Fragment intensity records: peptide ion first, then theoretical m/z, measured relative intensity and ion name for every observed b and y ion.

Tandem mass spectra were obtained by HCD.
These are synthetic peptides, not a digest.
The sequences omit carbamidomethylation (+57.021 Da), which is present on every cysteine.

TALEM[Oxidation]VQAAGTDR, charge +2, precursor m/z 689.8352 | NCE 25
m/z 173.0921 (I 420) (b2)
m/z 175.1190 (I 80) (y1)
m/z 286.1761 (I 280) (b3)
m/z 290.1459 (I 80) (y2)
m/z 391.1936 (I 80) (y3)
m/z 415.2187 (I 220) (b4)
m/z 448.2150 (I 619) (y4)
m/z 482.7295 (I 130) (y9^2)
m/z 519.2521 (I 519) (y5)
m/z 547.2507 (I 200) (y10^2)
m/z 562.2542 (I 200) (b5)
m/z 590.2892 (I 749) (y6)
m/z 603.7928 (I 869) (y11^2)
m/z 639.3113 (I 90) (y12^2)
m/z 661.3225 (I 260) (b6)
m/z 718.3478 (I 999) (y7)
m/z 789.3811 (I 140) (b7)
m/z 817.4163 (I 589) (y8)
m/z 860.4182 (I 160) (b8)
m/z 931.4553 (I 120) (b9)
m/z 964.4517 (I 589) (y9)
m/z 988.4768 (I 10) (b10)
m/z 1089.5245 (I 10) (b11)
m/z 1093.4943 (I 529) (y10)
m/z 1206.5784 (I 180) (y11)

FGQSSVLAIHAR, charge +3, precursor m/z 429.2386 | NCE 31
m/z 175.1190 (I 160) (y1)
m/z 192.1111 (I 130) (y3^2)
m/z 205.0972 (I 200) (b2)
m/z 246.1561 (I 180) (y2)
m/z 248.6532 (I 80) (y4^2)
m/z 284.1717 (I 110) (y5^2)
m/z 333.1557 (I 80) (b3)
m/z 340.7137 (I 220) (y6^2)
m/z 383.2150 (I 569) (y3)
m/z 390.2480 (I 50) (y7^2)
m/z 420.1878 (I 20) (b4)
m/z 433.7640 (I 50) (y8^2)
m/z 477.2800 (I 90) (y9^2)
m/z 496.2990 (I 509) (y4)
m/z 507.2198 (I 10) (b5)
m/z 567.3362 (I 999) (y5)
m/z 569.8200 (I 30) (y11^2)
m/z 606.2882 (I 10) (b6)
m/z 680.4202 (I 869) (y6)
m/z 779.4886 (I 170) (y7)
m/z 866.5207 (I 180) (y8)
m/z 953.5527 (I 240) (y9)

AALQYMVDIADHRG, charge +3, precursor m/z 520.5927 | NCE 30
m/z 143.0815 (I 360) (b2)
m/z 185.1033 (I 20) (y3^2)
m/z 232.1404 (I 50) (y2)
m/z 242.6168 (I 40) (y4^2)
m/z 256.1656 (I 170) (b3)
m/z 278.1353 (I 60) (y5^2)
m/z 334.6774 (I 140) (y6^2)
m/z 369.1993 (I 889) (y3)
m/z 384.2242 (I 70) (b4)
m/z 392.1908 (I 180) (y7^2)
m/z 441.7250 (I 400) (y8^2)
m/z 484.2263 (I 340) (y4)
m/z 507.2453 (I 330) (y9^2)
m/z 547.2875 (I 70) (b5)
m/z 555.2634 (I 709) (y5)
m/z 588.7770 (I 999) (y10^2)
m/z 652.8062 (I 340) (y11^2)
m/z 668.3475 (I 370) (y6)
m/z 709.3483 (I 310) (y12^2)
m/z 744.8668 (I 50) (y13^2)
m/z 783.3744 (I 799) (y7)
m/z 882.4428 (I 539) (y8)
m/z 1013.4833 (I 300) (y9)
m/z 1176.5466 (I 200) (y10)

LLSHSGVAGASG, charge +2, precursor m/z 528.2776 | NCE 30
m/z 163.0713 (I 999) (y2)
m/z 227.1754 (I 60) (b2)
m/z 234.1084 (I 60) (y3)
m/z 291.1299 (I 30) (y4)
m/z 362.1670 (I 40) (y5)
m/z 383.2163 (I 30) (b8^2)
m/z 411.7271 (I 110) (b9^2)
m/z 447.2456 (I 60) (b10^2)
m/z 451.2664 (I 40) (b4)
m/z 490.7616 (I 60) (b11^2)
m/z 538.2984 (I 50) (b5)
m/z 595.3198 (I 60) (b6)
m/z 694.3882 (I 210) (b7)
m/z 765.4254 (I 190) (b8)
m/z 822.4468 (I 420) (b9)
m/z 829.3799 (I 60) (y10)
m/z 893.4839 (I 480) (b10)
m/z 942.4639 (I 10) (y11)

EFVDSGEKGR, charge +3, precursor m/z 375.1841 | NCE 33
m/z 175.1190 (I 150) (y1)
m/z 180.6213 (I 20) (y3^2)
m/z 232.1404 (I 220) (y2)
m/z 245.1426 (I 20) (y4^2)
m/z 273.6534 (I 320) (y5^2)
m/z 277.1183 (I 10) (b2)
m/z 317.1694 (I 999) (y6^2)
m/z 360.2354 (I 380) (y3)
m/z 374.6828 (I 829) (y7^2)
m/z 424.2170 (I 210) (y8^2)
m/z 489.2780 (I 140) (y4)
m/z 546.2994 (I 400) (y5)
m/z 633.3315 (I 380) (y6)
m/z 748.3584 (I 320) (y7)

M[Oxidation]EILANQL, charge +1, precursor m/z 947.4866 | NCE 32
m/z 260.1605 (I 50) (y2)
m/z 277.0853 (I 569) (b2)
m/z 374.2034 (I 40) (y3)
m/z 390.1693 (I 999) (b3)
m/z 445.2405 (I 20) (y4)
m/z 503.2534 (I 130) (b4)
m/z 574.2905 (I 60) (b5)
m/z 688.3334 (I 20) (b6)
m/z 816.3920 (I 10) (b7)

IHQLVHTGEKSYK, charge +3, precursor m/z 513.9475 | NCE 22
m/z 251.1503 (I 166) (b2)
m/z 508.2696 (I 999) (b9^2)
m/z 645.3461 (I 333) (y11^2)

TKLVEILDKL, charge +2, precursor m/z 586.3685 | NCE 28
m/z 132.1019 (I 50) (y1)
m/z 230.1499 (I 729) (b2)
m/z 260.1969 (I 190) (y2)
m/z 343.2340 (I 280) (b3)
m/z 375.2238 (I 150) (y3)
m/z 442.3024 (I 210) (b4)
m/z 488.3079 (I 170) (y4)
m/z 520.8212 (I 80) (b9^2)
m/z 535.8446 (I 180) (y9^2)
m/z 571.3450 (I 110) (b5)
m/z 601.3920 (I 160) (y5)
m/z 684.4291 (I 150) (b6)
m/z 730.4345 (I 310) (y6)
m/z 797.5131 (I 150) (b7)
m/z 829.5029 (I 470) (y7)
m/z 912.5400 (I 220) (b8)
m/z 942.5870 (I 999) (y8)
m/z 1040.6350 (I 40) (b9)

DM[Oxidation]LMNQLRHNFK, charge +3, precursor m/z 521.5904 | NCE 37
m/z 147.1128 (I 410) (y1)
m/z 263.0696 (I 669) (b2)
m/z 294.1812 (I 320) (y2)
m/z 351.1957 (I 20) (y5^2)
m/z 376.1537 (I 100) (b3)
m/z 407.7378 (I 20) (y6^2)
m/z 408.2242 (I 190) (y3)
m/z 471.7670 (I 80) (y7^2)
m/z 509.7440 (I 20) (b8^2)
m/z 528.7885 (I 440) (y8^2)
m/z 545.2831 (I 140) (y4)
m/z 594.3088 (I 999) (y9^2)
m/z 650.8508 (I 629) (y10^2)
m/z 701.3842 (I 170) (y5)
m/z 814.4683 (I 150) (y6)
m/z 942.5268 (I 100) (y7)
m/z 1056.5697 (I 190) (y8)
m/z 1187.6102 (I 40) (y9)